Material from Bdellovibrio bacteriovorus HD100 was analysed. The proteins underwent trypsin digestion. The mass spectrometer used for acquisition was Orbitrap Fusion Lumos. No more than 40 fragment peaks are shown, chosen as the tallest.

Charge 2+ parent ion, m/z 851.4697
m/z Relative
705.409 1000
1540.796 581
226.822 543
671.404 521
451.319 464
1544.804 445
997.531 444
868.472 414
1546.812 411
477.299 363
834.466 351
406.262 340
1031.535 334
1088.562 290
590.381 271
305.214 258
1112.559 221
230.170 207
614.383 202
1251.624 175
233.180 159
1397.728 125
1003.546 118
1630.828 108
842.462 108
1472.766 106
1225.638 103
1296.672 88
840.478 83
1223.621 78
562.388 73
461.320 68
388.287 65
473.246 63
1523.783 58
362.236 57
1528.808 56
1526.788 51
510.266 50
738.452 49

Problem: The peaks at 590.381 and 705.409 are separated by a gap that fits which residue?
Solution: That is a gap of 115.028, so it matches aspartate (D) (residue mass 115.027).

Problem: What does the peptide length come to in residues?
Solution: 9 residues long.

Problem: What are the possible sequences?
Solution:
1. [TMTpro]-TALDYYGYK[TMTpro] 0.99

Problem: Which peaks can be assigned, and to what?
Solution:
305.214	cleaved tag
406.262	b(1)
451.319	y(1)
477.299	b(2)
562.388	a(3)
590.381	b(3)
614.383	y(2)
671.404	y(3)
705.409	b(4)
834.466	y(4)
840.478	a(5)
842.462	precursor-H2O++
868.472	b(5)
997.531	y(5)
1003.546	a(6)
1031.535	b(6)
1088.562	b(7)
1112.559	y(6)
1223.621	a(8)
1225.638	y(7)
1251.624	b(8)
1296.672	y(8)

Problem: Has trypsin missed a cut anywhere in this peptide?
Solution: No missed cleavages.

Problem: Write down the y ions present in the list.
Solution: y1, y2, y3, y4, y5, y6, y7 and y8.

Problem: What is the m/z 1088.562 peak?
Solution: The signal at m/z 1088.562 corresponds to b(7), namely the first 7 residues (TALDYYG), charge 1+.